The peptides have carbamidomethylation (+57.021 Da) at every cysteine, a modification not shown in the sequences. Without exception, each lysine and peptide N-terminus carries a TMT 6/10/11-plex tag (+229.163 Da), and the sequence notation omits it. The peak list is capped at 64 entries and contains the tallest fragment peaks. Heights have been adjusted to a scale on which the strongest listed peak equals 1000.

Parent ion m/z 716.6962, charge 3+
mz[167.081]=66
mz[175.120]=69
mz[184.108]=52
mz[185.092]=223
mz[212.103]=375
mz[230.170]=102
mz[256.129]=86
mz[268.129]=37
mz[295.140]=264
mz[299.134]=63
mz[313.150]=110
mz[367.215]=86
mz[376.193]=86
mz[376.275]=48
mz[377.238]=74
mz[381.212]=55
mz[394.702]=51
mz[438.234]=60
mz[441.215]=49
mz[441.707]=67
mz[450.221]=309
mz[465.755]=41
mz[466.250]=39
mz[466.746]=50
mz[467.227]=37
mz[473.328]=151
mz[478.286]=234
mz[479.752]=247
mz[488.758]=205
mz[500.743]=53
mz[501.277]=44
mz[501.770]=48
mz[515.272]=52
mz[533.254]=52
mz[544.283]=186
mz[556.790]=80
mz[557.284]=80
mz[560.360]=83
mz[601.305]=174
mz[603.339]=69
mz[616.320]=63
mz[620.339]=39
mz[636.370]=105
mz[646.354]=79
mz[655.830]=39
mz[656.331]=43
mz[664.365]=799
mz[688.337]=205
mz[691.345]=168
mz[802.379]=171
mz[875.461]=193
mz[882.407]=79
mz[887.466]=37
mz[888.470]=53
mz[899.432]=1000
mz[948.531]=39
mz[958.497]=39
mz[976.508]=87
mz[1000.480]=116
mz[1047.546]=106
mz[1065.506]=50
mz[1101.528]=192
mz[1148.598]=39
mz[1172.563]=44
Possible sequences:
#1 FTWPNTATTPNSGPAGGSR: near certain, 99%
Modifications: only the fixed ones
Share of listed intensity explained: 69%
Bond coverage: 14 of 18
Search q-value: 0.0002
Neutral mass: 2147.067 Da
Residues whose order the peaks leave open: P4-N5, P14-A15, G16-S18
Fragment ions: 899.432 [y10], 664.365 [b3], 212.103 [internal-PN], 450.221 [y10²⁺], 295.140 [internal-PNT-H2O], 478.286 [b2], 688.337 [y8], 875.461 [b5], 1101.528 [y12], 544.283 [y6], 601.305 [y7], 802.379 [y9], 1000.480 [y11], 313.150 [internal-PNT], 1047.546 [b7], 636.370 [a3], 230.170 [whole tag], 976.508 [b6], 376.193 [y4], 882.407 [y10-NH3], 646.354 [b3-H2O], 377.238 [b1], 175.120 [y1], 441.707 [y10-NH3²⁺], 299.134 [internal-PNS], 500.743 [y11²⁺], 184.108 [internal-PN-CO], 441.215 [y10-H2O²⁺], 1172.563 [y13], 1148.598 [b8], 958.497 [b6-H2O]

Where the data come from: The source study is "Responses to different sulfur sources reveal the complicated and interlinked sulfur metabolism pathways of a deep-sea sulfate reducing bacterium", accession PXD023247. The sample derives from Oceanidesulfovibrio marinus. Recorded for this sample: run type: fraction series; strain: CS1; material: cells. Digestion enzyme: trypsin. Fragmentation by HCD; spectra measured on Q Exactive Plus.